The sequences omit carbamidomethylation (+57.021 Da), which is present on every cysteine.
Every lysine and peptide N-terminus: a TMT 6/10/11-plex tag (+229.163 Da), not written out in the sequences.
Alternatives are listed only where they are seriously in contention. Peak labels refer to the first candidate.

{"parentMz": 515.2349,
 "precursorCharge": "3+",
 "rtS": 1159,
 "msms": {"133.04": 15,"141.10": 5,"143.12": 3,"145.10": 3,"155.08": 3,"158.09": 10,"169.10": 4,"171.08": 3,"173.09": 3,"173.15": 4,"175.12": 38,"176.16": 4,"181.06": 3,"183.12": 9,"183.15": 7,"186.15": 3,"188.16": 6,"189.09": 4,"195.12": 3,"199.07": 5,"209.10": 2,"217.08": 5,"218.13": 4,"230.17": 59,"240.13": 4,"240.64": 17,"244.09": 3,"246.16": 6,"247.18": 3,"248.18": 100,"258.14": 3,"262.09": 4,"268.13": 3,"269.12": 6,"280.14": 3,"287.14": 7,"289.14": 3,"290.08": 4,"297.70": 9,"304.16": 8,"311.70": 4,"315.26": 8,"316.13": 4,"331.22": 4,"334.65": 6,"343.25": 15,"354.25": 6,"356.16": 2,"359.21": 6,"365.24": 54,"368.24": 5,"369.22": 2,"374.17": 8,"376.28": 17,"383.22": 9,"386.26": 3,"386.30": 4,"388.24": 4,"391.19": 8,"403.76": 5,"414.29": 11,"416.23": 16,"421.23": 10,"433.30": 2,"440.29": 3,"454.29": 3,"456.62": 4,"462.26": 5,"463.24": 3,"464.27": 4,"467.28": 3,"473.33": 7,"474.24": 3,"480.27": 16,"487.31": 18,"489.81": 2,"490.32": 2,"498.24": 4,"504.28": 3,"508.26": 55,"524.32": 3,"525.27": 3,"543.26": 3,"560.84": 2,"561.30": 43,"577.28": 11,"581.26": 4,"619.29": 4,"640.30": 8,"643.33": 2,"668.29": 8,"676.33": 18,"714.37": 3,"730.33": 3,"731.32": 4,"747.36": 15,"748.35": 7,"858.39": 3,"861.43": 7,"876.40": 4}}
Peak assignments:
133.04 → imm. C(cam)
158.09 → y1-NH3
175.12 → y1
230.17 → whole tag
240.13 → internal GLS-H2O
244.09 → internal ADG
258.14 → internal GLS
287.14 → y2-NH3
304.16 → y2
374.17 → y3-NH3
391.19 → y3
480.27 → a2
504.28 → y4
508.26 → b2
561.30 → y5
640.30 → a3
668.29 → b3
676.33 → y6
730.33 → y7-NH3
747.36 → y7
858.39 → y8-H2O
876.40 → y8
Leading candidate: DYCEADGLSER - 99%
Mods: only the fixed ones
Calculated monoisotopic mass: 1542.6823 Da
Error: +0.4 ppm
Bond coverage: 9 of 10
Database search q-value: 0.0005
Observed mass: 1542.683 Da

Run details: The sample originates from Rattus norvegicus. Sample details: material: whole brain. The peptides result from digestion with trypsin. Spectra were acquired by HCD fragmentation; the instrument was Orbitrap Fusion.